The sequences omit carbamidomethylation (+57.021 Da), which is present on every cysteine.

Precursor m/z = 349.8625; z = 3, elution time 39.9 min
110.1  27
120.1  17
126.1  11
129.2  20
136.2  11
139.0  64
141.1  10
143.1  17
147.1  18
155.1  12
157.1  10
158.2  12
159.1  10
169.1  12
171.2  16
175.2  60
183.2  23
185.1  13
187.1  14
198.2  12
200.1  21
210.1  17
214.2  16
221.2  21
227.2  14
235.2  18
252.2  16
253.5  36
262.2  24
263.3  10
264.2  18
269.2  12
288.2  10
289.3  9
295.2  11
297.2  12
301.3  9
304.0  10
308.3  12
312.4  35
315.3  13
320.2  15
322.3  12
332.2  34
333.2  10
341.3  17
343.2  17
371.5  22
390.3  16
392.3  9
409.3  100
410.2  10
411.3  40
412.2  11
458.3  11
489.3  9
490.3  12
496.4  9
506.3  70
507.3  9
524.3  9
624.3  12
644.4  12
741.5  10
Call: QSVNLPPHR
Match probability: 0.99
PTMs: none
Share of listed intensity explained: 33%
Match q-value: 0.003
Precursor neutral mass: 1046.566 Da
Stretches of unproven order: Q1-V3, N4-L5
Ions assigned:
y1 175.2
y2 312.4
y3 409.3
y4 506.3
y4(2+) 253.5
b3 315.3
b6(2+) 320.2
b2-H2O 198.2
b3-H2O 297.2
H immonium 110.1
y3 13C 410.2
y4 13C 507.3

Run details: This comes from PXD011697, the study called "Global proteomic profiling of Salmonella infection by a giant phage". The sample material stems from Salmonella phage SPN3US. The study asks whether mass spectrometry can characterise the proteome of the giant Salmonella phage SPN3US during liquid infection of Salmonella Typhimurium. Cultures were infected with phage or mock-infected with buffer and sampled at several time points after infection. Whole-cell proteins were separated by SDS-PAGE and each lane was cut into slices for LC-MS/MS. The sample: material: cells; medium: M9CA medium with glucose. Digest: trypsin. Which instrument? Orbitrap Fusion Lumos. Low-resolution MS/MS; allow 0.5 m/z on fragment masses.